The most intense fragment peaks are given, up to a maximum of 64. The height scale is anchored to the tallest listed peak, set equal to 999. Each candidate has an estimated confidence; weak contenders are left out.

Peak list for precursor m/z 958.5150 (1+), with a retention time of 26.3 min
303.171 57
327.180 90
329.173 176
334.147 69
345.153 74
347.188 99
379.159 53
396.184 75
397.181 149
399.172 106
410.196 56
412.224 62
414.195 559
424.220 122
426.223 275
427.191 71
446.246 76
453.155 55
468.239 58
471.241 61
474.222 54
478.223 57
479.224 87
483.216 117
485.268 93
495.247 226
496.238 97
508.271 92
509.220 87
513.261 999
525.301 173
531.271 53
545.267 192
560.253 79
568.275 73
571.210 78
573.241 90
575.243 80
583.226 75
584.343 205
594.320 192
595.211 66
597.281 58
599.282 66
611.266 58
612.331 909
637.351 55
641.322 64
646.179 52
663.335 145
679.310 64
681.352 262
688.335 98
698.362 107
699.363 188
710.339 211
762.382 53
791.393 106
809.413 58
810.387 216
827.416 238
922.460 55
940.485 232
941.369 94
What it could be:
- SPTQVVSQL [0.55]
- PNLSTVSQI [0.40]
Peaks accounted for (first sequence):
347.188 y3
446.246 y4
414.195 b4
513.261 b5
612.331 b6
699.363 b7
827.416 b8
329.173 y3-H2O
396.184 b4-H2O
495.247 b5-H2O
496.238 b5-NH3
594.320 b6-H2O
681.352 b7-H2O
809.413 b8-H2O
810.387 b8-NH3
485.268 a5
940.485 parent-H2O
426.223 PTQV internal
525.301 PTQVV internal

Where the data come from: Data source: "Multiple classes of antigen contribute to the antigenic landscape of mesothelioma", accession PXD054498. Sample origin: Homo sapiens. Recorded for this sample: material: pleural effusion cells; clinical group: epithelioid malignant pleural mesothelioma; extract: HLA class I peptides (W6/32 immunoprecipitation). Protease: none. Acquisition was done on Bruker Daltonics timsTOF series.